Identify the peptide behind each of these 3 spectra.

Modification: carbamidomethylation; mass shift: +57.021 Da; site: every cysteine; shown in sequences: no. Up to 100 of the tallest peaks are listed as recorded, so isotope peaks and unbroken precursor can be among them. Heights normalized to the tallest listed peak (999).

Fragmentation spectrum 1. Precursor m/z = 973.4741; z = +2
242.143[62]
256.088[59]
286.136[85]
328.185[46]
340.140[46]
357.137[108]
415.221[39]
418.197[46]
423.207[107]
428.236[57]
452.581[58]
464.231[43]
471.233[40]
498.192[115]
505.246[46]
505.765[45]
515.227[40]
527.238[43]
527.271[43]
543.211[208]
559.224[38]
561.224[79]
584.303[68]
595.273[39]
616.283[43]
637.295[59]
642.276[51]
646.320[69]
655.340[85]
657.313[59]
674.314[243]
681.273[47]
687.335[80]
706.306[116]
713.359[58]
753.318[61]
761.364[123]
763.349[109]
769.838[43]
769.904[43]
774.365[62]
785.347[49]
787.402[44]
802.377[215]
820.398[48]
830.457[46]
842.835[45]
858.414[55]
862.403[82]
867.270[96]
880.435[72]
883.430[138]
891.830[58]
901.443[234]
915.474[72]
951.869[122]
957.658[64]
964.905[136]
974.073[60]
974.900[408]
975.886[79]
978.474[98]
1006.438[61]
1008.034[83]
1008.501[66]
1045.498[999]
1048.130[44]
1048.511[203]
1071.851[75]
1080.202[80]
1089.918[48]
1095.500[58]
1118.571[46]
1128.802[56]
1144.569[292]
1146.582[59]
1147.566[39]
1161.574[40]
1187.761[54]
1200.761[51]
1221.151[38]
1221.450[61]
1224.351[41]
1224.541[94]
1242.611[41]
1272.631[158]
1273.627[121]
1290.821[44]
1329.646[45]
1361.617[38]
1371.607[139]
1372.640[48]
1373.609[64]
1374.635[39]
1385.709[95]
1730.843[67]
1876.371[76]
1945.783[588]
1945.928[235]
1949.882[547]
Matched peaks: b3-H2O at 256.088; b4-H2O at 357.137; b5-H2O at 543.211; b5 at 561.224; a6 at 646.320; b6 at 674.314; b7-NH3 at 785.347; b7 at 802.377; y15^2+ at 880.435; b8-H2O at 883.430; b8 at 901.443; y9 at 1045.498; y10 at 1144.569; y11 at 1272.631; y11 M+1 at 1273.627; y12 at 1385.709; precursor at 1945.928
Likeliest peptide: DASTWIQVPLEDTMSPR (highly likely, 90%)
Calculated mass: 1944.9251 Da; Share of listed intensity explained: 34%; Source protein: Interleukin-6 receptor subunit beta (Il6st, Q00560)

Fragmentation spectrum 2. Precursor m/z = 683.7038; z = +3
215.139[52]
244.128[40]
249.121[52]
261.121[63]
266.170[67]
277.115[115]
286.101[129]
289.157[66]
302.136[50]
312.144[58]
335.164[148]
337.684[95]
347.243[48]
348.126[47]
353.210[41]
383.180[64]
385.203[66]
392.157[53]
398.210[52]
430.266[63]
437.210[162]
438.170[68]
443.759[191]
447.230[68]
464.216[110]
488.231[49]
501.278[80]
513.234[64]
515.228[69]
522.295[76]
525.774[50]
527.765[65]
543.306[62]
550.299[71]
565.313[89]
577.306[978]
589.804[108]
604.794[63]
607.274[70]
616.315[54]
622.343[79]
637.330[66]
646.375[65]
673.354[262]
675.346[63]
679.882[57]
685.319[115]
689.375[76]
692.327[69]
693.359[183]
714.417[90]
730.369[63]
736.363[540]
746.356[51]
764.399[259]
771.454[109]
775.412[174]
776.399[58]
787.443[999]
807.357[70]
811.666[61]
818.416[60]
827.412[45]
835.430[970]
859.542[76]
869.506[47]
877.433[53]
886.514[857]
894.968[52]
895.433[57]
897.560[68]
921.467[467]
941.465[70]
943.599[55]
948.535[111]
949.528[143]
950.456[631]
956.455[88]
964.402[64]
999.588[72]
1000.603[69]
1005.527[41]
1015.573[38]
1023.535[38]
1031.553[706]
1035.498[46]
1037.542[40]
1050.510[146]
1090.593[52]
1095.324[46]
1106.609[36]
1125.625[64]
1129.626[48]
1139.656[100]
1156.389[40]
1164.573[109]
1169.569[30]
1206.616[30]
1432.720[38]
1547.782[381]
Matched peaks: b4 at 385.203; y7^2+ at 443.759; y6 at 787.443; b8 at 807.357; y7 at 886.514; y8 at 999.588; b10 at 1050.510
Likeliest peptide: AALEMGFSRSLVRQTVQR (highly likely, 90%)
Calculated mass: 2048.0949 Da; Share of listed intensity explained: 18%; Source protein: Baculoviral IAP repeat-containing protein 2 (Birc2, Q62210)

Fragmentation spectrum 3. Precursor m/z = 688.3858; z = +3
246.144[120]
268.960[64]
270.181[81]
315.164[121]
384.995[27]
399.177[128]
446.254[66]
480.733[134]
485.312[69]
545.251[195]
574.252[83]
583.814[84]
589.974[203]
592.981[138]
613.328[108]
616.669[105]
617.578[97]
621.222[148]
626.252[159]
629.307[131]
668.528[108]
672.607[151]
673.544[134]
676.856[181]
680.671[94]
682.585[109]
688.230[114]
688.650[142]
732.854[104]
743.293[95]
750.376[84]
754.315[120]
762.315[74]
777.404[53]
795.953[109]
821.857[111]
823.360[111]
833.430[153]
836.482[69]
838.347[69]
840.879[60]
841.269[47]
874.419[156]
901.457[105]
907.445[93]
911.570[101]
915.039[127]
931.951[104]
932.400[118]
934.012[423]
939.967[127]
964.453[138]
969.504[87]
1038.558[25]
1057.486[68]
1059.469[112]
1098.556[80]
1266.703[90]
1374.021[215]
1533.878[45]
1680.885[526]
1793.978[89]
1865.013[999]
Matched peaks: b3 at 270.181; y3-H2O at 315.164; y4 at 446.254; y10^2+ at 583.814; y12^2+ at 676.856; y15 at 1680.885; y16 at 1793.978; y17 at 1865.013
Likeliest peptide: VVALSQLSVHNENLLLEGK (highly likely, 90%)
Calculated mass: 2062.1423 Da; Share of listed intensity explained: 26%; Source protein: Nesprin-1 (Syne1, Q6ZWR6)

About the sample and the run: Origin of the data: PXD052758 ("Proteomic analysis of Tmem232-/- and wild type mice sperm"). Sample source (organism): Mus musculus. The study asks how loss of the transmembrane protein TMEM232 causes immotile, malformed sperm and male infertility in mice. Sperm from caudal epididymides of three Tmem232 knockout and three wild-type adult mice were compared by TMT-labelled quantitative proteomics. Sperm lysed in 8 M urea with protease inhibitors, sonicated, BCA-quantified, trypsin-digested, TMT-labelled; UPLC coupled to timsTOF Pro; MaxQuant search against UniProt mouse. The digestion used trypsin. Instrument: timsTOF Pro. The software merged each recognised isotope cluster into one peak at charge 1.